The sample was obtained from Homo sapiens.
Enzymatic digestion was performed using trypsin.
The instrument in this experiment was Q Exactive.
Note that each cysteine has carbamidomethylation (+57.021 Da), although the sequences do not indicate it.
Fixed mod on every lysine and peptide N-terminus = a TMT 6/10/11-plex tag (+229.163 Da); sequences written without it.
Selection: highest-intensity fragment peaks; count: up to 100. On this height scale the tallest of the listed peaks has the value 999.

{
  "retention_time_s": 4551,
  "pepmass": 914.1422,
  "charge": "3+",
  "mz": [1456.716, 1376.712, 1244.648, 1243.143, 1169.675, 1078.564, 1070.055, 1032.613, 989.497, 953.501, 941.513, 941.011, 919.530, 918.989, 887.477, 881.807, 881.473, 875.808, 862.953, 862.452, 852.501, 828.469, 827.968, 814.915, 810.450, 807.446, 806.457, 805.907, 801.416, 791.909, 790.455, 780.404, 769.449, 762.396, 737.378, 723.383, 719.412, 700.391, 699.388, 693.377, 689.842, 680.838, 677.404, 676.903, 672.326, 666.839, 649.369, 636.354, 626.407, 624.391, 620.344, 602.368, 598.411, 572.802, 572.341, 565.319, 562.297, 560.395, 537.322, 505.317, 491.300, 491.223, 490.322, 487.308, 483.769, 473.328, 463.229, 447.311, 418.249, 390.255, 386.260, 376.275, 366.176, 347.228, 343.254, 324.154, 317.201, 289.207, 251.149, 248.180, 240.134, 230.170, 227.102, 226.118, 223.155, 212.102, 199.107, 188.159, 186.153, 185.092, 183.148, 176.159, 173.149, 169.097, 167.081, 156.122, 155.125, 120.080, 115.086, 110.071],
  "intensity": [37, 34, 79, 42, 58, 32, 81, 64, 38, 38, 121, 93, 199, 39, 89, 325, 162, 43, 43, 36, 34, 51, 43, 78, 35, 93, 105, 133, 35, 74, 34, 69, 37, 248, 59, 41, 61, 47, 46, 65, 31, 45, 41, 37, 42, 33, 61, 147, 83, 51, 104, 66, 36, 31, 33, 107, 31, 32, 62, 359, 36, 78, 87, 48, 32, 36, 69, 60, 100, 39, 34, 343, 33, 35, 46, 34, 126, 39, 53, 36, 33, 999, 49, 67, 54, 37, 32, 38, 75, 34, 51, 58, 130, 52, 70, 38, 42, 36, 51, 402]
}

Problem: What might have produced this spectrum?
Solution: STFAGS[Phospho]PERESIHILSVDEK
Confidence: 90%

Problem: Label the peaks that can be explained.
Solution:
Imm-H	110.071
Imm-F	120.080
int. PE-CO	199.107
int. IH-CO	223.155
int. PE	227.102
tag ion	230.170
int. IH	251.149
a1	289.207
b1	317.201
y1	376.275
a2	390.255
b2	418.249
y2-H2O	487.308
y2	505.317
a3	537.322
b3	565.319
b9-H3PO4++	572.802
y3	620.344
b4	636.354
b11-H3PO4++	680.838
b5	693.377
y4	719.412
b12-H3PO4++	737.378
b6-H3PO4	762.396
b13-H3PO4++	805.907
y12++	827.968
y12++ isotope	828.469
b14-H3PO4++	862.452
b14-H3PO4++ isotope	862.953
precursor-H3PO4+++	881.473
precursor-H3PO4+++ isotope	881.807
b15-H3PO4++	918.989
y6	919.530
y14++	941.011
y14++ isotope	941.513
y7	1032.613
y8	1169.675

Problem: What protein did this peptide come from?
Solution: CWF19-like protein 2 (CWF19L2, Q2TBE0), residues 474 to 493.

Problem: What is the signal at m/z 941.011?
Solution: Assignment for m/z 941.011: y14++, i.e. the last 14 residues (PERESIHILSVDEK), charge 2+.